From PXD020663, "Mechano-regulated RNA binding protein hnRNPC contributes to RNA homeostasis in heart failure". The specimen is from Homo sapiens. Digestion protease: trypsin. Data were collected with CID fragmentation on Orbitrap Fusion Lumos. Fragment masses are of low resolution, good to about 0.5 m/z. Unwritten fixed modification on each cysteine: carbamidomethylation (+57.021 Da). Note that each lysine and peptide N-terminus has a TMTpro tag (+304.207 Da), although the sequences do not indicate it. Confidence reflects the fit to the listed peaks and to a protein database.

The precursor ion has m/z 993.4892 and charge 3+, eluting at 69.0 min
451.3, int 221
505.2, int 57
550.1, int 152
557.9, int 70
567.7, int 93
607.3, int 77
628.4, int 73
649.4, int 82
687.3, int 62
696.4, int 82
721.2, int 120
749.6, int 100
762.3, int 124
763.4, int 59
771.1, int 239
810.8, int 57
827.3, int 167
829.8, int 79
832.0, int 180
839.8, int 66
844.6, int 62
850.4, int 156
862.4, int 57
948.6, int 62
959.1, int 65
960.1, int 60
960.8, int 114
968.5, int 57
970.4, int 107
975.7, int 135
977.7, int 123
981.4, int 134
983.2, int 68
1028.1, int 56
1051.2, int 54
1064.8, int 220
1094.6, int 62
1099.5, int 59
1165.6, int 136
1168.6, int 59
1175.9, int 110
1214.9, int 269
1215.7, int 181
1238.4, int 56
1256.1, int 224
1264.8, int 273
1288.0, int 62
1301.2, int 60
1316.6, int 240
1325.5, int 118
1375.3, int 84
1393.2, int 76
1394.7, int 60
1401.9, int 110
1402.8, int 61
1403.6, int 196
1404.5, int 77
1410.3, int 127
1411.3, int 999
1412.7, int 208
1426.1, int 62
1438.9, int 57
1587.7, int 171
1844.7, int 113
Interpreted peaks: 451.3: y1 | 649.4: y3 | 850.4: y5 | 696.4: y9²⁺ | 832.0: y12²⁺ | 970.4: b5 | 1316.6: b9 | 687.3: b10²⁺ | 1587.7: b12 | 1844.7: b14 | 1064.8: b16²⁺ | 1165.6: b18²⁺ | 1214.9: b19²⁺ | 1264.8: b20²⁺ | 1099.5: b17-H2O²⁺
Likeliest peptide: FCNIMGSSN(deam)GVDQEHFSNVVK (prob. 0.85)
PTMs: deamidation on N9
Chemical formula: C116[13C]14H202N30[15N]4O41S2
Error: -3.4 ppm
Cleavages seen: 9 of 20
From protein: Tropomodulin-3 (TMOD3, Q9NYL9)
Species: Homo sapiens
Measured neutral mass: 2977.446 Da
Residues the ladder does not order: F1-M5, G6-N9, V11-D12, Q13-E14, H15-F16, S17-N18